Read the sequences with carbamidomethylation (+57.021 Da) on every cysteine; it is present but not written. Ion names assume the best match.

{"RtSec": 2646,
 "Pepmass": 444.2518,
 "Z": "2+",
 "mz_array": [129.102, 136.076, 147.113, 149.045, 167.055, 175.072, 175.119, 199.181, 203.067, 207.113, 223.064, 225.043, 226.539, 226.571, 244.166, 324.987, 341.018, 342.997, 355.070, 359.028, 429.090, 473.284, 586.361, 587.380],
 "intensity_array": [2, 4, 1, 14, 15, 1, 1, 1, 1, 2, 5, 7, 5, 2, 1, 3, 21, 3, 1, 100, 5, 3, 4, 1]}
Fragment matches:
175.119  y1
473.284  y4
586.361  y5
203.067  b2
175.072  a2
Top hit: DSVLNIAR (prob. 0.90)
Mods: none
Calculated mass: 886.4872 Da
Precursor mass error: +2.0 ppm
Share of listed intensity explained: 5%
Stretches of unproven order: D1-S2, N5-A7

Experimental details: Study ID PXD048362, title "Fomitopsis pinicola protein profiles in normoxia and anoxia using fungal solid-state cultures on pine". Species sampled: Fomitopsis pinicola. Cleaved with trypsin. Acquisition was done on Orbitrap Exploris 480.